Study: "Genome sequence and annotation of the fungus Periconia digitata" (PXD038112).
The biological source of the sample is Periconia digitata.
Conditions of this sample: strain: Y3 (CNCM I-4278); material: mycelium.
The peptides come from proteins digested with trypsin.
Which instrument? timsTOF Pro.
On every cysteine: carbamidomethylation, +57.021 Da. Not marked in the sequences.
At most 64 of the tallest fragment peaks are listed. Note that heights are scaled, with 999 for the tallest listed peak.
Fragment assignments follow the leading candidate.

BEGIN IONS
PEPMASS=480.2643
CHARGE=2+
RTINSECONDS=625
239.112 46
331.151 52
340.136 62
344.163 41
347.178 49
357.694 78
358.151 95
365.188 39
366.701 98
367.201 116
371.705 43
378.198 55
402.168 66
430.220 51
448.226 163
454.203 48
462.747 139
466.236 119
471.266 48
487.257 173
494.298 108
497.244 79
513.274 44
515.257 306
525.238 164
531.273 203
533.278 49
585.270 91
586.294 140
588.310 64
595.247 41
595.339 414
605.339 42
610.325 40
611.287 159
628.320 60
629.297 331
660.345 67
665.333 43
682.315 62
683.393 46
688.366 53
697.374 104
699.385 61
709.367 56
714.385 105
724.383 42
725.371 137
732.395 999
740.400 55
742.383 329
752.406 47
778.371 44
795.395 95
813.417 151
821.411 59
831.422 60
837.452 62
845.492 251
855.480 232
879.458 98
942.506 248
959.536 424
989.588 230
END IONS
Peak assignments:
- internal HT, 239.112
- b3-H2O+, 347.178
- y6-H2O++, 357.694
- b3+, 365.188
- y6++, 366.701
- internal TYL, 378.198
- b4-H2O+, 448.226
- b4+, 466.236
- prec-H2O++, 471.266
- y4+, 494.298
- internal LHTY, 515.257
- y5+, 595.339
- b5-H2O+, 611.287
- b5+, 629.297
- y6-H2O+, 714.385
- y6+, 732.395
- b6+, 742.383
- b7-H2O+, 795.395
- b7+, 813.417
- y7+, 845.492
Candidate sequences:
1) NLHTYLAK - 99%
Formula: C44H70N12O12
Monoisotopic mass: 958.5236 Da
Order not shown by the fragments: none